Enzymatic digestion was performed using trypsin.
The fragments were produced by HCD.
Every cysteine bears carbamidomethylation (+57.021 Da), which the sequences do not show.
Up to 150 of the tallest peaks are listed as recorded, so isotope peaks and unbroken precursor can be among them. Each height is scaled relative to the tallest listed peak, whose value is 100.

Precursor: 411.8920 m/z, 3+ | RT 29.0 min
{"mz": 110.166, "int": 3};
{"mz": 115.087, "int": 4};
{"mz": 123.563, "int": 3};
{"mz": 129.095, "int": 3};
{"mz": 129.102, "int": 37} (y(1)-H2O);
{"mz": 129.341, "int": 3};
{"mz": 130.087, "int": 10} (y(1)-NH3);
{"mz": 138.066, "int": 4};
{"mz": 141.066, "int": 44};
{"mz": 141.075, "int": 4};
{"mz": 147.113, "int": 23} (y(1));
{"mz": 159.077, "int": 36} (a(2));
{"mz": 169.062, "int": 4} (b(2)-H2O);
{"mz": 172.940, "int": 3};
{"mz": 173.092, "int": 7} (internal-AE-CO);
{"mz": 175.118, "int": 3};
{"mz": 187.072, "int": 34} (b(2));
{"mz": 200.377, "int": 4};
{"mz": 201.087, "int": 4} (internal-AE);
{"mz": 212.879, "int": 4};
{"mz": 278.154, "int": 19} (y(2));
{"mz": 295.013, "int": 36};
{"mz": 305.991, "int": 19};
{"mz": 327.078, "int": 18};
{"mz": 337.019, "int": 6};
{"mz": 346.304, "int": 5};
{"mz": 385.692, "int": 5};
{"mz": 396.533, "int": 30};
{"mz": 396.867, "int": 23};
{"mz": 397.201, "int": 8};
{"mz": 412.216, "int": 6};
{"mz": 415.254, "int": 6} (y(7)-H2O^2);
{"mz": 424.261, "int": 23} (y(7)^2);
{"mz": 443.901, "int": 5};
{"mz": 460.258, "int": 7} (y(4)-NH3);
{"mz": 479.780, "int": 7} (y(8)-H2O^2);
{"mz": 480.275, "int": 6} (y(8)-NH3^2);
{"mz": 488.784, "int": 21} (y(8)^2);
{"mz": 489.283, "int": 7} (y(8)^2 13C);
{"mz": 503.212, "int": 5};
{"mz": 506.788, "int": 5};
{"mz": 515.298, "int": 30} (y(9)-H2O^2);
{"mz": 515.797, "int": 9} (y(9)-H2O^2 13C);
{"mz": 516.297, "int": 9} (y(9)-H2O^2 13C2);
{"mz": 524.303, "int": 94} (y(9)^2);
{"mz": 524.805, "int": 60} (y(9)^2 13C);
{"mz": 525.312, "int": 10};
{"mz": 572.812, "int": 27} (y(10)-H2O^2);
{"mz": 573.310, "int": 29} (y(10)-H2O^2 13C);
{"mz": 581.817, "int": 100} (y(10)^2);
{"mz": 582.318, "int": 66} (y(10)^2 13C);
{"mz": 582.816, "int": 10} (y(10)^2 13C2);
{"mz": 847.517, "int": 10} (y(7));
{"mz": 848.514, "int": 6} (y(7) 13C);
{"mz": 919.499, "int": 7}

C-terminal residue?
K (lysine).

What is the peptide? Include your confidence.
ADAETLRKAMK [99%]

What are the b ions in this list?
b2.

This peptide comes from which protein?
Annexin A5 (ANXA5, P08758), residues 19 to 29.

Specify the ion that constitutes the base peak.
m/z 581.817 is y(10)^2: the last 10 residues (DAETLRKAMK), charge 2+.

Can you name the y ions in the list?
y1, y2, y7, y8, y9 and y10.